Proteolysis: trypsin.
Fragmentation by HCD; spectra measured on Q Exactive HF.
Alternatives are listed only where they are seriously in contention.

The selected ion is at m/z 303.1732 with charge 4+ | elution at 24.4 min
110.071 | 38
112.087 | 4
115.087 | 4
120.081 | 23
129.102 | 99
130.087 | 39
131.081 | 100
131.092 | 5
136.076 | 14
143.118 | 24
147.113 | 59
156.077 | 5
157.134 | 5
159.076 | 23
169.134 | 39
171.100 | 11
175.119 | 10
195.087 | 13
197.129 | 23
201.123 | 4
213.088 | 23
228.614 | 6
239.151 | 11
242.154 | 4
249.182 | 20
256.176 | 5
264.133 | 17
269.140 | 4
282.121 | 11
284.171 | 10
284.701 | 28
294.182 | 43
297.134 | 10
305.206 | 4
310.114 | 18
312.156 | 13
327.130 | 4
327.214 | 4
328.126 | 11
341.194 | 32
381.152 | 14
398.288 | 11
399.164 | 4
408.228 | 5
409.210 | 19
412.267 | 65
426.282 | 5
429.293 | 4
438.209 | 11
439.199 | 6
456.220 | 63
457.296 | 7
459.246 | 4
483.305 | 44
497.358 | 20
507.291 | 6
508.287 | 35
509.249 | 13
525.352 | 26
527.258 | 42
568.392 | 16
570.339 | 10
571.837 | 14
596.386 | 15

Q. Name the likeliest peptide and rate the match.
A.
  SAVRVGIADGHK	0.99

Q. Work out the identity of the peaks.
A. y1+ at 147.11, y2+ at 284.17, y3+ at 341.19, y3++ at 171.10, y4+ at 456.22, y4++ at 228.61, y5+ at 527.26, y5++ at 264.13, b2+ at 159.08, b6+ at 570.34, y1-H2O+ at 129.10, y1-NH3+ at 130.09, y4-H2O+ at 438.21, y4-NH3+ at 439.20, y5-H2O+ at 509.25, a2+ at 131.08, int(DGH) at 310.11, int(AVR) at 327.21, int(ADGH) at 381.15, int(VRVG) at 412.27, int(AVRV) at 426.28, imm. H at 110.07, imm. R-NH3 at 112.09, y1-NH3+ isotope at 131.09

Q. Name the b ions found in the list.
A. b2 and b6.

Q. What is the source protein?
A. ATP-dependent 6-phosphofructokinase, platelet type (Pfkp, Q9WUA3), residues 430 to 441.

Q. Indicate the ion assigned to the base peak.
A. The signal at m/z 131.081 is annotated a2+: the first 2 residues (SA), charge 1+, minus CO.

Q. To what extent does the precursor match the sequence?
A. The calculated m/z comes out at 303.1729, for an error of +0.9 ppm.